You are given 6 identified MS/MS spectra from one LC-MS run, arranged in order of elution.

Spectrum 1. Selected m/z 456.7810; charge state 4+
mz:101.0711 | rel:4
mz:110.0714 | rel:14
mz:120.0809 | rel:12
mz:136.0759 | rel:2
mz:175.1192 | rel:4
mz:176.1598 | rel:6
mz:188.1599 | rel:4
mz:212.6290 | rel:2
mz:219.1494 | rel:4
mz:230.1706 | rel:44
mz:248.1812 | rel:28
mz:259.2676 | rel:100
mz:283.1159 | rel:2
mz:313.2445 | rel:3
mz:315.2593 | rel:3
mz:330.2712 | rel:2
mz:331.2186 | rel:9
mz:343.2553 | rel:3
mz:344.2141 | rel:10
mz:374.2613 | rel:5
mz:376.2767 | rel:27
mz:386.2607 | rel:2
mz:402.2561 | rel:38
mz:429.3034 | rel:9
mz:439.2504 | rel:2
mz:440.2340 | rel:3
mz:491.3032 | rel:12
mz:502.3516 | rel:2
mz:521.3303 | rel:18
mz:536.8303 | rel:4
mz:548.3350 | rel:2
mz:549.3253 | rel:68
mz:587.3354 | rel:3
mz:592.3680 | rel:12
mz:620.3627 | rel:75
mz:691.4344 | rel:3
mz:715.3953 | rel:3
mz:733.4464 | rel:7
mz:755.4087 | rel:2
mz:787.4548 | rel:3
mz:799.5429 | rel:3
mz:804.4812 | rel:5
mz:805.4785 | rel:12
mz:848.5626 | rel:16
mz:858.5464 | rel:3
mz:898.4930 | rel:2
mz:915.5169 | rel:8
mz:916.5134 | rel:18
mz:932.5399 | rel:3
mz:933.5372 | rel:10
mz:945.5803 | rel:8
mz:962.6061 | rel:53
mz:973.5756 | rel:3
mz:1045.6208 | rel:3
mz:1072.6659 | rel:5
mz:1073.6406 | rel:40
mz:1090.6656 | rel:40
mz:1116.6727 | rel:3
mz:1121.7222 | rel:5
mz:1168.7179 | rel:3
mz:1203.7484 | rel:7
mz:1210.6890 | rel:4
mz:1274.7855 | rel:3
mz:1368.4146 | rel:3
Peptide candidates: {"[TMT6plex]-TAFALQNK[TMT6plex]DK[TMT6plex] with an M+1 precursor": "very high, 99%"}
Molecular formula: C74[13C]12H142N17[15N]3O22
Cleavages seen: 9 of 9
Observed mass: 1823.095 Da (M+1 peak)
Peak identities: {"imm Q": 101.0711, "imm F": 120.0809, "intact tag": 230.1706, "b1": 331.2186, "a2": 374.2613, "y1": 376.2767, "b2": 402.2561, "y2": 491.3032, "a3": 521.3303, "y5-H2O²⁺": 536.8303, "b3": 549.3253, "NK[TMT6plex]D internal": 587.3354, "a4": 592.3680, "b4": 620.3627, "QNK[TMT6plex]D internal": 715.3953, "b5": 733.4464, "y3": 848.5626, "y4-NH3": 945.5803, "y4": 962.6061, "y5-NH3": 1073.6406, "y5": 1090.6656, "y6": 1203.7484, "y7": 1274.7855}

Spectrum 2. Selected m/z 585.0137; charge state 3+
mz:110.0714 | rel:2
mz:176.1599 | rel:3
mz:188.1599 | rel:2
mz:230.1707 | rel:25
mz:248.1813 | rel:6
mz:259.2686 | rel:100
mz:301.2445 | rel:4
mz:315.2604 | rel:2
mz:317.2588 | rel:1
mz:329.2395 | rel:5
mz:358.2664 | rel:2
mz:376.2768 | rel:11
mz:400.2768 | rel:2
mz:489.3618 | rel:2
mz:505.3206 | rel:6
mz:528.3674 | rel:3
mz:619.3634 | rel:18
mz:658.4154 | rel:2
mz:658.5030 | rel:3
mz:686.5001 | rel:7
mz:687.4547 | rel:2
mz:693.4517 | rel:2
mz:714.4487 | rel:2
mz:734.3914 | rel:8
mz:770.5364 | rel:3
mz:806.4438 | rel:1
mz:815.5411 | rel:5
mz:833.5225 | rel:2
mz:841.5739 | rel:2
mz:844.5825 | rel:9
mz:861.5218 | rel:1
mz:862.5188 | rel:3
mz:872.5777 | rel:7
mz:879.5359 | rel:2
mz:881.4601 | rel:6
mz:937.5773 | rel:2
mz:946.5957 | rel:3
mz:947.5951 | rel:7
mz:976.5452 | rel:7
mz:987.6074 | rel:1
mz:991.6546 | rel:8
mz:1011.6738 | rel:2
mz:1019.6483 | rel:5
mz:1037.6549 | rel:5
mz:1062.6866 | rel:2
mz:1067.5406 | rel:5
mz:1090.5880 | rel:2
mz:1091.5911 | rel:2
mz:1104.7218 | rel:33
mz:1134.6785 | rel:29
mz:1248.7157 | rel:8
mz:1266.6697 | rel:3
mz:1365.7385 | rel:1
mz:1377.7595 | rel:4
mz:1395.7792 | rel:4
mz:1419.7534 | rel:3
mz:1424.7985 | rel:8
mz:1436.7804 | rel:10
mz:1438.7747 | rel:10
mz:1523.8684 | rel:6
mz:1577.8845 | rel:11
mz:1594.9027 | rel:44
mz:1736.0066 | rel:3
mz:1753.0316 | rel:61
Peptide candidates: {"[TMT6plex]-VK[TMT6plex]WFN[Deamidated]NEK[TMT6plex]": "very high, 99%"}
Molecular formula: C74[13C]12H132N15[15N]3O20
Cleavages seen: 7 of 7
Observed mass: 1752.019 Da
Peak identities: {"intact tag": 230.1707, "a1": 301.2445, "b1": 329.2395, "y1-H2O": 358.2664, "y1": 376.2768, "y2": 505.3206, "y3": 619.3634, "a2": 658.5030, "b2": 686.5001, "y4": 734.3914, "K[TMT6plex]WFN[Deamidated] internal": 806.4438, "a3": 844.5825, "b3": 872.5777, "y5": 881.4601, "a4": 991.6546, "b4": 1019.6483, "y6": 1067.5406, "b5": 1134.6785, "b6": 1248.7157, "b7": 1377.7595, "y7": 1424.7985, "precursor": 1753.0316}

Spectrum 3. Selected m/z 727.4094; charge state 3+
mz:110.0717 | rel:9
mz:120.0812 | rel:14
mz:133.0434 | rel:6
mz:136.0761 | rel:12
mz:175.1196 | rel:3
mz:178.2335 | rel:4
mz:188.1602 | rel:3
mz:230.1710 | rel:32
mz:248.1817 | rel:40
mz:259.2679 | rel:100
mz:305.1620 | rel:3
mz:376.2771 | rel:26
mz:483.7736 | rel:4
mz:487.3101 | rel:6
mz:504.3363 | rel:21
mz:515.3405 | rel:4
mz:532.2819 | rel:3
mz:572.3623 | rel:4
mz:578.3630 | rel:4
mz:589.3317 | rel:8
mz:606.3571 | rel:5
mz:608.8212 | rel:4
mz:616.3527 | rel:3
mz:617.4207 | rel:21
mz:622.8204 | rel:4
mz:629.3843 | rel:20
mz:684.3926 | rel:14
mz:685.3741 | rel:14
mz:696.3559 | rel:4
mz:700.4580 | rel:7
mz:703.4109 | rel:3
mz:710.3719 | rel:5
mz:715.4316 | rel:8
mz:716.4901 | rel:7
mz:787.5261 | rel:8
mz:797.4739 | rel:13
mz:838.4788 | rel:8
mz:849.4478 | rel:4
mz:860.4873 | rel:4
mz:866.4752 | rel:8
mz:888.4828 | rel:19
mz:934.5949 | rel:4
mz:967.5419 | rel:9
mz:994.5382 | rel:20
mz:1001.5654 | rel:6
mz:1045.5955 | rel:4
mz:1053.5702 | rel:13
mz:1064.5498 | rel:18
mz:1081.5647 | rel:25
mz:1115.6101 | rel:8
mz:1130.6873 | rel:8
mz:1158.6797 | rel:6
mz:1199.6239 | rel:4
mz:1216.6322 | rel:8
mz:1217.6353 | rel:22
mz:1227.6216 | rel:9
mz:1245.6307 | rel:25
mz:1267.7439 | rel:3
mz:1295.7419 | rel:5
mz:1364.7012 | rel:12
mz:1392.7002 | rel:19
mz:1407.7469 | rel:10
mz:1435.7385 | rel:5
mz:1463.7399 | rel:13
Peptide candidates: {"[TMT6plex]-RGYPYQSYFAVLQK[TMT6plex] with an M+2 precursor": "very high, 99%"}
Molecular formula: C98[13C]8H158N22[15N]2O25
Cleavages seen: 11 of 13
Observed mass: 2179.206 Da (M+2 peak)
Peak identities: {"imm F": 120.0812, "imm Y": 136.0761, "intact tag": 230.1710, "y1": 376.2771, "y2-NH3": 487.3101, "y2": 504.3363, "b7-H2O²⁺": 532.2819, "a3": 578.3630, "b3-NH3": 589.3317, "b3": 606.3571, "y3": 617.4207, "b8²⁺": 622.8204, "b9²⁺": 696.3559, "b4": 703.4109, "y4": 716.4901, "y5": 787.5261, "a5": 838.4788, "b5-NH3": 849.4478, "b5": 866.4752, "y6": 934.5949, "b6": 994.5382, "a7": 1053.5702, "b7-NH3": 1064.5498, "b7": 1081.5647}

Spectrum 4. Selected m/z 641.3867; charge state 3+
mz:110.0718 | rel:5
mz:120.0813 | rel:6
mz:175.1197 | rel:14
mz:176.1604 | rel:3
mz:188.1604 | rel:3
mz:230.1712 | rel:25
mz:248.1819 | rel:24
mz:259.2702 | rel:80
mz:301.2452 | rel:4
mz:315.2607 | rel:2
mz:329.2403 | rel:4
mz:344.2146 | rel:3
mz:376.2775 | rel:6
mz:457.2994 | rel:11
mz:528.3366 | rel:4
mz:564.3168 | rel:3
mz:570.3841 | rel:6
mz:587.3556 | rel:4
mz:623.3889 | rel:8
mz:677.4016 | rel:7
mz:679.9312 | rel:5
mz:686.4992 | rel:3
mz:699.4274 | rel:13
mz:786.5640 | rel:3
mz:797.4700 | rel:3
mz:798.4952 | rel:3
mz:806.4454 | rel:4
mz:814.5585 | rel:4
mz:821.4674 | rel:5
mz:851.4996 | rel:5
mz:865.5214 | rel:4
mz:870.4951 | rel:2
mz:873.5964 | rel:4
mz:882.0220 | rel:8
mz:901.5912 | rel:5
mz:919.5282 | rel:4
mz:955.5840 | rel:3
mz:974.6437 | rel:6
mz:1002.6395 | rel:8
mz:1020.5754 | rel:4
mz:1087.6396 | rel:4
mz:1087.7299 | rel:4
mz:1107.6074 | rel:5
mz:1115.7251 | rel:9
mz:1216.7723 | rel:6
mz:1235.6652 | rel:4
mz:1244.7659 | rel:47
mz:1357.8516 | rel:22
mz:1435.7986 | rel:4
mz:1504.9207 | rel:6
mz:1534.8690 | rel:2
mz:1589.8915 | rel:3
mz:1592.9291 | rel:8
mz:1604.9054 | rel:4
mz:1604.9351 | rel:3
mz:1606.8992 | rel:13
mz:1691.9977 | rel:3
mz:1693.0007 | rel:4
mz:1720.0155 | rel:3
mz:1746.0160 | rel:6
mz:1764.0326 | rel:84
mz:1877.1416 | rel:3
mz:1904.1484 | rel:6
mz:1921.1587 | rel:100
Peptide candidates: {"[TMT6plex]-VK[TMT6plex]QSTLELFLER with an M+1 precursor": "very high, 99%"}
Molecular formula: C82[13C]8H151N19[15N]2O24
Cleavages seen: 10 of 11
Observed mass: 1921.138 Da (M+1 peak)
Peak identities: {"imm F": 120.0813, "y1": 175.1197, "intact tag": 230.1712, "a1": 301.2452, "b1": 329.2403, "y4": 564.3168, "y5": 677.4016, "b2": 686.4992, "a3": 786.5640, "y6": 806.4454, "b3": 814.5585, "b11-NH3²⁺": 865.5214, "a4": 873.5964, "b4": 901.5912, "y7": 919.5282, "a5": 974.6437, "b5": 1002.6395, "y8": 1020.5754, "a6": 1087.7299, "y9": 1107.6074, "b6": 1115.7251, "a7": 1216.7723, "y10": 1235.6652, "b7": 1244.7659, "b8": 1357.8516, "b9": 1504.9207, "y11": 1592.9291, "precursor": 1921.1587}

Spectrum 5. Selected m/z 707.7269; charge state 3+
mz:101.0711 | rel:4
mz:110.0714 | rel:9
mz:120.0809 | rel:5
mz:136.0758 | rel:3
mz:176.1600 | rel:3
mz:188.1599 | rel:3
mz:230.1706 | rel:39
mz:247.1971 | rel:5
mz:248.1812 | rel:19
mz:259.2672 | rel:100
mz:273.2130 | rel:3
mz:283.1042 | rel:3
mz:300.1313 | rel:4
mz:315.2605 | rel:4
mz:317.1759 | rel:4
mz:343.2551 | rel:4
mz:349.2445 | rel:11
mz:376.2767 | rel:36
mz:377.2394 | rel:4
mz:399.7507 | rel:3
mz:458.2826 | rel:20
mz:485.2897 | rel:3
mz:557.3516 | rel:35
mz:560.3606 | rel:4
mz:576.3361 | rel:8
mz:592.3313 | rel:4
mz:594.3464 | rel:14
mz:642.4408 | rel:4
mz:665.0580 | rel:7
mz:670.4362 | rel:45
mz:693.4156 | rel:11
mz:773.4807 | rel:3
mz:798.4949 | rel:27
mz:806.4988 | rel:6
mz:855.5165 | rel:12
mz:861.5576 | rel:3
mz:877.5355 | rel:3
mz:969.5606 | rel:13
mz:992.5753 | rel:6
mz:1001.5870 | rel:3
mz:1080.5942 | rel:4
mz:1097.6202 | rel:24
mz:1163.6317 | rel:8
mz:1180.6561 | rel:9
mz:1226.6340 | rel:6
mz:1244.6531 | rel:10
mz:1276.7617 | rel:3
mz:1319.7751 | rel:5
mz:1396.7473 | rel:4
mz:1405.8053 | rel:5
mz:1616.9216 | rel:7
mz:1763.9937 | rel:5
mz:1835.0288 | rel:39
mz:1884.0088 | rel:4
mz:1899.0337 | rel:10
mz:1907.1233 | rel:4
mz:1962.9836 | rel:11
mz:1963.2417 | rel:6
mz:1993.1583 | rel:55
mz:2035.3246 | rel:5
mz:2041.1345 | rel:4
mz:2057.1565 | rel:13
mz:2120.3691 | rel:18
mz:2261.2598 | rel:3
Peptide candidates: {"[TMT6plex]-IDVIQGNQM[Oxidation]ALVW[Dioxidation]K[TMT6plex]": "high, 90%"}
Molecular formula: C89[13C]8H159N21[15N]2O27S
Cleavages seen: 13 of 13
Observed mass: 2120.159 Da
Peak identities: {"imm Q": 101.0711, "intact tag": 230.1706, "QGN internal": 300.1313, "a1": 315.2605, "b1": 343.2551, "y1": 376.2767, "b2": 458.2826, "b3": 557.3516, "y2-H2O": 576.3361, "y2": 594.3464, "a4": 642.4408, "b4": 670.4362, "y3": 693.4156, "b5": 798.4949, "y4": 806.4988, "b6": 855.5165, "y5": 877.5355, "b7": 969.5606, "b8-NH3": 1080.5942, "b8": 1097.6202, "b9-CH4SO": 1180.6561, "b9-H2O": 1226.6340, "b9": 1244.6531}

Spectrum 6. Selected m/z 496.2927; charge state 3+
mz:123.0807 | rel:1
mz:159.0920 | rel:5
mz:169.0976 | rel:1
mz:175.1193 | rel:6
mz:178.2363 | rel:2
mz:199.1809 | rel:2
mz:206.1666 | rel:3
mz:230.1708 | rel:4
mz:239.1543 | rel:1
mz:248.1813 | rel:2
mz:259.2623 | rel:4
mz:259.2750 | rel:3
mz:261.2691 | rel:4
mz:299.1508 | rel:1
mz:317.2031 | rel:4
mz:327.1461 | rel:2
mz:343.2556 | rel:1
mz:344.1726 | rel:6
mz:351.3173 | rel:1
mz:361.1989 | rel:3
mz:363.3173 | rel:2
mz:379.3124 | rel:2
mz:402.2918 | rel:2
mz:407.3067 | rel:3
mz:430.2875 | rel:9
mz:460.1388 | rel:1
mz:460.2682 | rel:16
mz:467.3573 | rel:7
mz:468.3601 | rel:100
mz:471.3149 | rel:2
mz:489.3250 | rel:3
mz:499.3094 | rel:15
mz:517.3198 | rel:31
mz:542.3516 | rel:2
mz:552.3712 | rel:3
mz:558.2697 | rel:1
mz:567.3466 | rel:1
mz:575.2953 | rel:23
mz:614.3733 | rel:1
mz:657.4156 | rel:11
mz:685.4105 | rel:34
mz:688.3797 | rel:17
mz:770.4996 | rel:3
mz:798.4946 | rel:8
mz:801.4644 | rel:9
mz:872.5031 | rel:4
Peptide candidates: {"[TMT6plex]-SLSPALIDVWR with an M+1 precursor": "very high, 99%"}
Molecular formula: C66[13C]4H113N16[15N]O18
Cleavages seen: 10 of 10
Observed mass: 1485.856 Da (M+1 peak)
Peak identities: {"imm W": 159.0920, "PA internal": 169.0976, "y1": 175.1193, "intact tag": 230.1708, "b1": 317.2031, "y2-NH3": 344.1726, "y2": 361.1989, "a2": 402.2918, "b2": 430.2875, "y3": 460.2682, "a3": 489.3250, "b3-H2O": 499.3094, "b3": 517.3198, "y4-NH3": 558.2697, "y4": 575.2953, "b4": 614.3733, "a5": 657.4156, "b5": 685.4105, "y5": 688.3797, "a6": 770.4996, "b6": 798.4946, "y6": 801.4644, "y7": 872.5031}

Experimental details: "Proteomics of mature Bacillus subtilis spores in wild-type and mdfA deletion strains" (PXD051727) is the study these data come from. This one is from Bacillus subtilis PY79. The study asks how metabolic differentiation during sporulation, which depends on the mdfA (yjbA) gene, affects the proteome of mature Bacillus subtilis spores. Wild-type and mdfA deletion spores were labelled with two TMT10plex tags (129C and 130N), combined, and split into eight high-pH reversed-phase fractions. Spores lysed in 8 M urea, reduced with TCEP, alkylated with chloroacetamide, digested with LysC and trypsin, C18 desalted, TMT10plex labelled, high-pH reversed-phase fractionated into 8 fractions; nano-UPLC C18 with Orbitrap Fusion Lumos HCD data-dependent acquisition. Experimental condition: strain: PY79; material: mature spores; extract: high pH reversed-phase peptide fraction; fraction: 7. The proteins were cleaved with trypsin.